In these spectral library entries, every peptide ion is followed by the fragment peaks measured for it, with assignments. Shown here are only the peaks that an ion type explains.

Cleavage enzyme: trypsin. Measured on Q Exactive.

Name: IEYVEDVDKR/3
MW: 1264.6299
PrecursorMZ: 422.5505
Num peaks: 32
136.076 100 imm. Y
158.092 4 y_1-NH3
175.119 47 y_1
187.108 6 int DV-CO
201.123 19 int VE-CO
215.102 3 int DV
215.139 43 a_2
217.081 5 int ED-CO
229.118 9 int VE
235.144 70 int YV-CO
243.134 20 b_2
244.131 5 int DK
245.076 10 int ED
263.139 10 int YV
265.118 46 int EY-CO
275.103 7 int EY-H2O
286.187 6 y_2-NH3
293.113 12 int EY
316.672 2 y_5^2
326.137 3 int VED-H2O
344.145 8 int VED
372.188 9 y_6-H2O^2
381.193 4 y_6^2
401.215 3 y_3-NH3
418.240 13 y_3
430.727 5 y_7^2
500.282 4 y_4-NH3
517.309 23 y_4
632.337 33 y_5
743.368 12 y_6-H2O
761.378 62 y_6
860.446 25 y_7
ID confidence: 0.99

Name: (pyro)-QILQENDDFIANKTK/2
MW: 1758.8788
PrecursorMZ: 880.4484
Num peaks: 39
120.081 25 imm. F
129.102 93 y_1-H2O
130.086 16 y_1-NH3
147.113 23 y_1
186.088 15 int AN
197.129 29 a_2
225.122 17 b_2
230.077 13 int ND
230.114 13 int QE-CO
230.150 21 y_2-H2O
240.098 16 int QE-H2O
242.150 97 int LQ
243.147 29 int NK
248.161 51 y_2
258.109 44 int QE
263.105 24 int DF
299.172 10 int IAN
310.213 16 a_3
314.182 17 int ANK
338.207 74 b_3
345.104 16 int NDD
355.234 27 int ILQ
371.194 19 int LQE
376.256 34 y_3
466.268 20 b_4
473.273 15 y_4-NH3
490.299 49 y_4
492.172 12 int NDDF
544.312 15 y_5-NH3
561.336 100 y_5
595.310 15 b_5
674.419 31 y_6
821.489 35 y_7
936.517 24 y_8
1051.544 17 y_9
1148.558 14 y_10-NH3
1165.584 26 y_10
1277.606 14 y_11-NH3
1294.627 22 y_11
ID confidence: 0.99